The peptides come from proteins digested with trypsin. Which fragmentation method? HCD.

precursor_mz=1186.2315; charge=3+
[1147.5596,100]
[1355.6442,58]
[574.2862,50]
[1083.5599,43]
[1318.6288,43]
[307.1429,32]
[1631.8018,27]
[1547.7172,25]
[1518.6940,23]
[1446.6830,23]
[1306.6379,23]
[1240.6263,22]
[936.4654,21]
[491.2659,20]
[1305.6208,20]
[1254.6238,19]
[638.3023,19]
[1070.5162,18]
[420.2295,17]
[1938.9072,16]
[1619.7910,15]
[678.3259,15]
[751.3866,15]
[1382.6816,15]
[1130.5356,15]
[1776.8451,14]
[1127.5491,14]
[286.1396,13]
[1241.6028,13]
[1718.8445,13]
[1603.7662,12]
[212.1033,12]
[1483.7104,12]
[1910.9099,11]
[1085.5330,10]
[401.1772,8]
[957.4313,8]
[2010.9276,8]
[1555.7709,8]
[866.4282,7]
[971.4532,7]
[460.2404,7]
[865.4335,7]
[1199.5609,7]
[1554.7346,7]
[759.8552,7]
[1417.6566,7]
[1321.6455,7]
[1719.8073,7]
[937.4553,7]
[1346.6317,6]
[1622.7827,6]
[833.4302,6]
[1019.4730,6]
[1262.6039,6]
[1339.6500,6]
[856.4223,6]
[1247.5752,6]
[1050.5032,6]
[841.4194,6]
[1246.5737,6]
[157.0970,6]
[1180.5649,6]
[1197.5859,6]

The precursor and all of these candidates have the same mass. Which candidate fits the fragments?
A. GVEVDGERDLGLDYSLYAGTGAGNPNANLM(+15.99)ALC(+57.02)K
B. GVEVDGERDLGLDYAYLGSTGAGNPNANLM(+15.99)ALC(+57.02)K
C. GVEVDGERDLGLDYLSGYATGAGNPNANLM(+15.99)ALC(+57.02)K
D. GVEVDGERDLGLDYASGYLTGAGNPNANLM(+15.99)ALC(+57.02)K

The answer is C. Totals of matched b and y ions: 25 for A, 24 for B, 27 for C and 24 for D.

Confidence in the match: 99%
Ion assignments:
  1147.5596 y10
  1355.6442 b13
  574.2862 y10++
  1083.5599 y10-CH4SO
  1318.6288 y12
  307.1429 y2
  1631.8018 b15
  1547.7172 y15
  1518.6940 b14
  1446.6830 y14
  1240.6263 b12
  936.4654 y8
  491.2659 y4
  1254.6238 y12-CH4SO
  638.3023 y5
  1070.5162 b10
  420.2295 y3
  1938.9072 b18
  678.3259 b13++
  751.3866 y6
  1382.6816 y14-CH4SO
  1130.5356 y10-NH3
  1127.5491 b11
  286.1396 b3
  1718.8445 b16
  212.1033 internal NP
  1910.9099 a18
  401.1772 internal ERD
  957.4313 b9
  865.4335 y7
  759.8552 b14++
  1346.6317 b27++
  1050.5032 y9
  157.0970 b2
  1180.5649 precursor-NH3+++